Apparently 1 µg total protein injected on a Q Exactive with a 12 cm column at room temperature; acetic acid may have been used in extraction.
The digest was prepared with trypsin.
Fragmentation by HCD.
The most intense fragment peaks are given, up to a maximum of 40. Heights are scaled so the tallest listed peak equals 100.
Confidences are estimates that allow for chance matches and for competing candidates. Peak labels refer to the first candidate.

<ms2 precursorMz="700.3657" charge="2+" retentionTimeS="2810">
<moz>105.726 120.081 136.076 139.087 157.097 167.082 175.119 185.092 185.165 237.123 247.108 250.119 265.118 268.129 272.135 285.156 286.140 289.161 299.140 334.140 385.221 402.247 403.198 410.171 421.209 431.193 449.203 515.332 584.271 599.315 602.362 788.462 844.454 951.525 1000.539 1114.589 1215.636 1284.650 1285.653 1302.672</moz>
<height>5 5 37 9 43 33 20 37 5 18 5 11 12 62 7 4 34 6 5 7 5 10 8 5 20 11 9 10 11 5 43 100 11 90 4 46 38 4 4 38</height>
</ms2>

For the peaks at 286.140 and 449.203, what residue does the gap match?
The two peaks differ by 163.063; this matches tyrosine (Y), residue mass 163.063.

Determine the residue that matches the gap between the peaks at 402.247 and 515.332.
The spacing of 113.085 matches leucine or isoleucine (L/I), whose residue mass is 113.084.

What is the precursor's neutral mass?
1398.717 Da; that is (m/z − 1.00728) times 2.

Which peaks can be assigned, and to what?
136.08: imm(Y), 157.10: a2, 167.08: b2-H2O, 175.12: y1, 185.09: b2, 237.12: int. TY-CO, 247.11: int. TY-H2O, 265.12: int. TY, 268.13: b3-H2O, 272.14: y2-NH3, 286.14: b3, 289.16: y2, 385.22: y3-NH3, 402.25: y3, 421.21: a4, 431.19: b4-H2O, 449.20: b4, 515.33: y4, 599.32: y10-H2O²⁺, 602.36: y5, 788.46: y7, 951.53: y8, 1114.59: y9, 1215.64: y10, 1284.65: y11-H2O, 1285.65: y11-NH3, 1302.67: y11

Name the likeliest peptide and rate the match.
1. PSTYYSVSLLNR (confidence 0.99)

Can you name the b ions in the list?
b2, b3 and b4.

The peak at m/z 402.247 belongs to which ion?
The peak at m/z 402.247 is y3: the last 3 residues (LNR), charge 1+.

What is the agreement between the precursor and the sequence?
+1.8 ppm, based on a calculated m/z of 700.3644.